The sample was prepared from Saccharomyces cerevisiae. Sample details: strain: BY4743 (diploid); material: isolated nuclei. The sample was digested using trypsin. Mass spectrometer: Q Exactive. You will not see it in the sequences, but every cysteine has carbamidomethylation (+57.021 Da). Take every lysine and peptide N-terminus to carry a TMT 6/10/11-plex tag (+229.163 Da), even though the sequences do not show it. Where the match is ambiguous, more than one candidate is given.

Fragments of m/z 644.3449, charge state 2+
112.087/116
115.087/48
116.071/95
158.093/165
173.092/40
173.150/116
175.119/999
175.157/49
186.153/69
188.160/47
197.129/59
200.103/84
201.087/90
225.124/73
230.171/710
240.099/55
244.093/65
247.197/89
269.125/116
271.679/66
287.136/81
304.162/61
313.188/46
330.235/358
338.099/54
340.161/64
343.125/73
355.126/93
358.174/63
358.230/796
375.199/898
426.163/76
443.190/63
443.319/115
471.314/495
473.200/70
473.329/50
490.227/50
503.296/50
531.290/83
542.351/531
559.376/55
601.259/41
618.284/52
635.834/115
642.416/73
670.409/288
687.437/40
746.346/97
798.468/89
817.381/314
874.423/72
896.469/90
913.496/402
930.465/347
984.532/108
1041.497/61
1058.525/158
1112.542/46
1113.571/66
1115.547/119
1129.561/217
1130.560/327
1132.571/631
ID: QIAQQDAER - very high, 99%
Elemental formula: C50[13C]4H91N16[15N]O19 | Calculated mass: 1286.6782 Da | Precursor error: -2.3 ppm | Backbone bonds with an ion: 8 of 8 | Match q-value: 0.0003 | Stretches of unproven order: none
Peak assignments:
112.087/116 imm R-NH3
115.087/48 unknown
116.071/95 unknown
158.093/165 y1-NH3
173.092/40 AE-CO internal
173.150/116 unknown
175.119/999 y1
175.157/49 unknown
186.153/69 unknown
188.160/47 unknown
197.129/59 unknown
200.103/84 AQ internal
201.087/90 AE internal
225.124/73 unknown
230.171/710 whole tag
240.099/55 unknown
244.093/65 QD internal
247.197/89 unknown
269.125/116 unknown
271.679/66 unknown
287.136/81 y2-NH3
304.162/61 y2
313.188/46 IAQ internal
330.235/358 a1
338.099/54 unknown
340.161/64 unknown
343.125/73 unknown
355.126/93 unknown
358.174/63 y3-NH3
358.230/796 b1
375.199/898 y3
426.163/76 unknown
443.190/63 AQQD internal
443.319/115 a2
471.314/495 b2
473.200/70 y4-NH3
473.329/50 unknown
490.227/50 y4
503.296/50 unknown
531.290/83 unknown
542.351/531 b3
559.376/55 unknown
601.259/41 y5-NH3
618.284/52 y5
635.834/115 parent-NH3++
642.416/73 a4
670.409/288 b4
687.437/40 unknown
746.346/97 y6
798.468/89 b5
817.381/314 y7
874.423/72 unknown
896.469/90 b6-NH3
913.496/402 b6
930.465/347 y8
984.532/108 b7
1041.497/61 unknown
1058.525/158 unknown
1112.542/46 unknown
1113.571/66 b8
1115.547/119 unknown
1129.561/217 unknown
1130.560/327 unknown
1132.571/631 unknown